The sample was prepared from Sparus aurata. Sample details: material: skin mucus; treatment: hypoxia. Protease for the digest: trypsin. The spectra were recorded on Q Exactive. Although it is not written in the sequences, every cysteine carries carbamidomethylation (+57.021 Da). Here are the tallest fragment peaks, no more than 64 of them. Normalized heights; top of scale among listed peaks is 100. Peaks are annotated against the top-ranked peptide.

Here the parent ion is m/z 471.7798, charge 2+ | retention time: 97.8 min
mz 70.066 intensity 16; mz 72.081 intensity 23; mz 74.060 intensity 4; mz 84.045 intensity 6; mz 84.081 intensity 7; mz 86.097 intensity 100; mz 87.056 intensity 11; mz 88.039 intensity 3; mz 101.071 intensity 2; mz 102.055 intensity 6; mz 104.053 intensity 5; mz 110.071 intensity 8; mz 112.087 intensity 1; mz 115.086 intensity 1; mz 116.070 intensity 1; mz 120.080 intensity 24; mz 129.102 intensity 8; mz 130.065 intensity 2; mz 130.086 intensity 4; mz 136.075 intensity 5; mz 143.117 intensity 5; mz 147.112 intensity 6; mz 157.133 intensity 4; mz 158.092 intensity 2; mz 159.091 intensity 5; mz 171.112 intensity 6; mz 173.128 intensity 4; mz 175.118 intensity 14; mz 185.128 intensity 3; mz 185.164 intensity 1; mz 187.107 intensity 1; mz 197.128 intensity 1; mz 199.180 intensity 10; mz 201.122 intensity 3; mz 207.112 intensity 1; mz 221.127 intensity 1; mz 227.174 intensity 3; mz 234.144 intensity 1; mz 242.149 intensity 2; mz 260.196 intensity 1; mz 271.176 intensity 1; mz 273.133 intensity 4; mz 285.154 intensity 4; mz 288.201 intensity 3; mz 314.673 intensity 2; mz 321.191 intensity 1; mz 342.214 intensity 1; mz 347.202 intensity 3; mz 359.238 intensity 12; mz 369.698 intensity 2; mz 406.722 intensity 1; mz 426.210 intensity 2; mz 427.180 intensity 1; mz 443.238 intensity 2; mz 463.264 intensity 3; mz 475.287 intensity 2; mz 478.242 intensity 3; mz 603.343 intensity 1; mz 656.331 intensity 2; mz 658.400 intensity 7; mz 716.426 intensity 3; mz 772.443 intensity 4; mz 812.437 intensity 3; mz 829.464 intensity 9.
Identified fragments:
86.097 L/I immonium
87.056 N immonium
112.087 R-NH3 immonium
143.117 a2+
157.133 LA-CO internal
158.092 y1-NH3+
159.091 W immonium
171.112 b2+
175.118 y1+
185.128 LA internal
271.176 y2-NH3+
285.154 b3+
288.201 y2+
321.191 y5-NH3++
342.214 y3-NH3+
359.238 y3+
406.722 y7-NH3++
463.264 p-NH3++
658.400 y5+
772.443 y6+
812.437 y7-NH3+
829.464 y7+
Candidate: LGNWLAIR, probability 99%
PTMs: none
Formula: C44H71N13O10
Explained intensity: 51%
Cleavages seen: 6 of 7
From protein: Tight junction protein 2a (zona occludens 2) (TJP2, A0A671XIC6)
Organism: Sparus aurata
Stretches of unproven order: W4-L5